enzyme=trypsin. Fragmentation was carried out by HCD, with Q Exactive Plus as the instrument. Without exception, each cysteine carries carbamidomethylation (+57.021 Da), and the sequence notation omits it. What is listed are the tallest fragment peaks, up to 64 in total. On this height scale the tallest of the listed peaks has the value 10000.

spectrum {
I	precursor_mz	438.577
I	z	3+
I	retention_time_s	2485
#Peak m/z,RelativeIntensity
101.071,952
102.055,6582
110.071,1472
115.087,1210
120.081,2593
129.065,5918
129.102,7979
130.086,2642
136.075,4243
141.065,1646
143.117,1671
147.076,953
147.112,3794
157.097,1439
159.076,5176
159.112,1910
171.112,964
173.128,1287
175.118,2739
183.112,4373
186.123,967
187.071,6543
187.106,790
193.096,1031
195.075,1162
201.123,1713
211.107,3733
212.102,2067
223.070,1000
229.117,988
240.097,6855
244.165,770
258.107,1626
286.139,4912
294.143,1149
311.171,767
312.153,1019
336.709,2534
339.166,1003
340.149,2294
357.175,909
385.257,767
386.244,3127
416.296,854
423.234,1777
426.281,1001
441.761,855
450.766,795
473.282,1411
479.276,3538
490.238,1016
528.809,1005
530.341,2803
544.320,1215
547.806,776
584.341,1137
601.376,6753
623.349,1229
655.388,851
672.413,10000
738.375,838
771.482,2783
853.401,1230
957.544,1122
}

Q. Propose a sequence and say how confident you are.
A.
1. EQVGEVAANIRK, probability 99%

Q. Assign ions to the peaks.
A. 101.071 [imm Q]; 102.055 [a1]; 129.102 [y1-H2O]; 130.086 [y1-NH3]; 143.117 [internal VA-CO]; 147.112 [y1]; 157.097 [internal VG]; 159.076 [internal GE-CO]; 171.112 [internal VA]; 187.071 [internal GE]; 201.123 [internal EV-CO]; 211.107 [internal EV-H2O]; 229.117 [internal EV]; 240.097 [b2-H2O]; 258.107 [b2]; 286.139 [internal VGE]; 336.709 [y6(2+)]; 339.166 [b3-H2O]; 340.149 [b3-NH3]; 357.175 [b3]; 386.244 [y7(2+)]; 416.296 [y3]; 441.761 [y8-H2O(2+)]; 450.766 [y8(2+)]; 479.276 [y9(2+)]; 528.809 [y10(2+)]; 530.341 [y4]; 601.376 [y5]; 655.388 [y6-NH3]; 672.413 [y6]; 771.482 [y7]; 957.544 [y9]

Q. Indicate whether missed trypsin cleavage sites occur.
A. Total missed: 1 (after R11).